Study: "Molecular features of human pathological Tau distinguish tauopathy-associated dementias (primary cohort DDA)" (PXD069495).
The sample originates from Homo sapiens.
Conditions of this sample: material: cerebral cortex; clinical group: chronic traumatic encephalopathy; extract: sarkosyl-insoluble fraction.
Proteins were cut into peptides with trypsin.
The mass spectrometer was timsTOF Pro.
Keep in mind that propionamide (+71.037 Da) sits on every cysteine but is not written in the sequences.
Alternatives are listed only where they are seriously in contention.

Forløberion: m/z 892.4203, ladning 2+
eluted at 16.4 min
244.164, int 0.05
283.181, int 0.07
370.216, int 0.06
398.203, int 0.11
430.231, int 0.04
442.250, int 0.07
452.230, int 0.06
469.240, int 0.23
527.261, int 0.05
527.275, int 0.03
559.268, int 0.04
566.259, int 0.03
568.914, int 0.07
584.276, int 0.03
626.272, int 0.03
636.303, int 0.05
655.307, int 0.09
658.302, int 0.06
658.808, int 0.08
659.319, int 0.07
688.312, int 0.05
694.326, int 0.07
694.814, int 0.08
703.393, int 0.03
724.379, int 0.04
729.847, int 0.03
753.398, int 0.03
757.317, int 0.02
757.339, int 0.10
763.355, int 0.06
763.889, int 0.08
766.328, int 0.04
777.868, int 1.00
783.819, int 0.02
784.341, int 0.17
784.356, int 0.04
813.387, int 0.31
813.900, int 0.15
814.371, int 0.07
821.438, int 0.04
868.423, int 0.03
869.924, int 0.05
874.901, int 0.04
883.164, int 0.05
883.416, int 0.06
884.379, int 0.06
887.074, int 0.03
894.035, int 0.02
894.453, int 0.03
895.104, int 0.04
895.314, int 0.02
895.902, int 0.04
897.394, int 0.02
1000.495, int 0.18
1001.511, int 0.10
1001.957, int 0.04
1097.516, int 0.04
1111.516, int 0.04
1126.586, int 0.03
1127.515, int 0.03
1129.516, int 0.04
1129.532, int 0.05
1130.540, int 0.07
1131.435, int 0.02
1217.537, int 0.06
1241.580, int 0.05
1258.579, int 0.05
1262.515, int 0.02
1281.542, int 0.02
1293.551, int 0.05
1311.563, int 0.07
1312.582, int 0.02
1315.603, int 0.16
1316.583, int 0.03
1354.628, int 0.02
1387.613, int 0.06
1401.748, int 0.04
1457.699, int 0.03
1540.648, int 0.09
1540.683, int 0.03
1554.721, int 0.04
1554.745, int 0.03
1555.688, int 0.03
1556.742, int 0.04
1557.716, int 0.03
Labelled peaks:
244.164	y2
398.203	b5
430.231	y4
469.240	b6
559.268	y5
655.307	b8
658.302	y12++
658.808	y12++ isotope
688.312	y6
766.328	b9-H2O
777.868	y15++
784.341	b9
813.387	y16++
883.416	precursor-H2O++
1000.495	y9
1111.516	y10-H2O
1129.532	y10
1258.579	y11
1315.603	y12
1354.628	b14
1457.699	y14
1540.683	b16
1554.721	y15
Possible identities:
1. SAAPAAGEEPSKEEGEPK | 99%
Modifications: none
Calculated mass: 1782.8272 Da
Error: -0.6 ppm
Matched intensity: 50%
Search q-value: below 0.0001
Protein: Brain acid soluble protein 1 (BASP1, P80723)
Residues: 132-149
Species: Homo sapiens
Measured neutral mass: 1782.826 Da